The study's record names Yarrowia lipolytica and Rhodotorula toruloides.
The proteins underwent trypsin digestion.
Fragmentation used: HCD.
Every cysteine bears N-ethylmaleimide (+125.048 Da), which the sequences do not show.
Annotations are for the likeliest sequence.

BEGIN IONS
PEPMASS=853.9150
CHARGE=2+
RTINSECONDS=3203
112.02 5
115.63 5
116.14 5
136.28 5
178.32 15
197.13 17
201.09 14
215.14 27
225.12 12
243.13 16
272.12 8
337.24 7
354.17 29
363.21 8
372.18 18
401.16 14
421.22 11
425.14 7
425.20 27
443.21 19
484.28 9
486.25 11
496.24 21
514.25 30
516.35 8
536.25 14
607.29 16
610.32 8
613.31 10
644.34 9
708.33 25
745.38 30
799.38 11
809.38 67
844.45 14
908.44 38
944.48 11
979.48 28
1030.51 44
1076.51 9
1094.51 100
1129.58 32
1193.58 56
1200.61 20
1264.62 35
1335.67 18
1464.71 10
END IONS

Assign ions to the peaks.
y3 421.22
y4 536.25
y5 607.29
y6 708.33
y7 809.38
y8 908.44
y9 979.48
y10 1094.51
y11 1193.58
y12 1264.62
y13 1335.67
y14 1464.71
b2 243.13
b3 372.18
b4 443.21
b5 514.25
b6 613.31
b8 799.38
y6-CH4SO 644.34
y7-CH4SO 745.38
y8-CH4SO 844.45
y10-CH4SO 1030.51
y10-H2O 1076.51
y11-CH4SO 1129.58
b2-H2O 225.12
b3-H2O 354.17
b4-H2O 425.20
b5-H2O 496.24
a2 215.14
a5 486.25
int EA 201.09
int EAA 272.12

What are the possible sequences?
EIEAAVDAVTTADVM(ox)R, 0.98

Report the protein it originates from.
mitochondrial processing peptidase (FGENESH: predicted gene_11.13, A0A0K3CR23, Rhodotorula toruloides), residues 415 to 430; the same sequence is also encoded elsewhere (other genes: 1).

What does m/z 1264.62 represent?
Ion y12 is the peak at m/z 1264.62: the last 12 residues (AVDAVTTADVMR), charge 1+.